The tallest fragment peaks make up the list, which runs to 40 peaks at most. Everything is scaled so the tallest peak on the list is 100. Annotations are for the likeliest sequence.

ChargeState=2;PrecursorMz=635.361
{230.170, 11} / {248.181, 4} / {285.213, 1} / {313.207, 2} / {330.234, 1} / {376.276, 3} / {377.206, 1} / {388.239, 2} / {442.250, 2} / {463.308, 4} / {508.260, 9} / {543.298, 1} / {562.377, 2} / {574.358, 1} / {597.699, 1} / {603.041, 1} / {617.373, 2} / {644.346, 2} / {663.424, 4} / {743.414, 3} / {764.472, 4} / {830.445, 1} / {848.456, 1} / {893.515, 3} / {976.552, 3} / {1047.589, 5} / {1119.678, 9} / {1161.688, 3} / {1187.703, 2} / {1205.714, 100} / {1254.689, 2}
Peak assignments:
376.276	y1 +K(+229.16)
463.308	y2 +S
562.377	y3 +V
663.424	y4 +T
764.472	y5 +T
893.515	y6 +E
377.206	b1 +(+229.16)-M(+15.99)
442.250	b2-CH4SO
543.298	b3-CH4SO
644.346	b4-CH4SO
743.414	b5-CH4SO
830.445	b6-CH4SO
230.170	whole tag
Putative peptide: (+229.16)-M(+15.99)ETTVSK(+229.16)
Match probability: 0.90
Mods: a TMT 6/10/11-plex tag on the N-terminus, oxidation on M1 and a TMT 6/10/11-plex tag on K7; Calculated mass: 1268.7052 Da; Intensity explained: 21%; Neutral mass: 1268.707 Da

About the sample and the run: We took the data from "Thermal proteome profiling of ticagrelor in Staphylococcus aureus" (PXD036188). Source species: Staphylococcus aureus. Sample details: tmt mix: ticagrelor doses and temperatures (2D thermal proteome profiling). Enzyme: trypsin. MS used: Q Exactive.